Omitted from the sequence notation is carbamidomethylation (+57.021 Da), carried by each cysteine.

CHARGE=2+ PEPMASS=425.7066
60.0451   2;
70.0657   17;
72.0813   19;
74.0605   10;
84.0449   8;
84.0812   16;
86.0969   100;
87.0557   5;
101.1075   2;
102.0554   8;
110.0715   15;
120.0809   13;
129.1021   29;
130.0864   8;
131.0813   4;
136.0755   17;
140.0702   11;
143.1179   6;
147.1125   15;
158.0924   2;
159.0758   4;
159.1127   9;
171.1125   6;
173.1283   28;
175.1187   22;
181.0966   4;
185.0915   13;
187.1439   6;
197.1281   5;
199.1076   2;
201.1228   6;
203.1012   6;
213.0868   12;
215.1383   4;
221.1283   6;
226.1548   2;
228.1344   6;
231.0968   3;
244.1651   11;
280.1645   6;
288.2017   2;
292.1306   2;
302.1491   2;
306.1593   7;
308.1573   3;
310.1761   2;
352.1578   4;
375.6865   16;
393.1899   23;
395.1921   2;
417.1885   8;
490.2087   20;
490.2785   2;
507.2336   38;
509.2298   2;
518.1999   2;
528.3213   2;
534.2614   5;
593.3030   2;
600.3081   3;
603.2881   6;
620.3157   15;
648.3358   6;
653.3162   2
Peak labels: 175.1187: y1 +R; 306.1593: y2 +M; 393.1899: y3 +S; 507.2336: y4 +N; 620.3157: y5 +L; 231.0968: b2 +ET; 158.0924: y1-NH3; 490.2087: y4-NH3; 603.2881: y5-NH3; 302.1491: y5-NH3++; 213.0868: b2-H2O; 102.0554: a1; 203.1012: a2; 187.1439: int TL-CO; 197.1281: int TL-H2O; 215.1383: int TL; 228.1344: int LN; 60.0451: imm S; 74.0605: imm T; 84.0449: imm E-H2O; 86.0969: imm L/I; 87.0557: imm N
Leading candidate: ETLNSMR - secure
Molecular formula: C33H59N11O13S | Calculated mass: 849.4015 Da | Mass error: -3.3 ppm | Explained intensity: 48% | Backbone bonds with an ion: 5 of 6 | Source protein: Multifunctional fusion protein (A0A7M7LJ07) | Neutral mass: 849.399 Da | Residues the ladder does not order: E1-T2

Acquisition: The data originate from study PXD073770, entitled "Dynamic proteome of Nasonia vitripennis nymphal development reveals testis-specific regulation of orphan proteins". Species sampled: Nasonia vitripennis. The proteins underwent trypsin digestion. Data acquired on Q Exactive HF.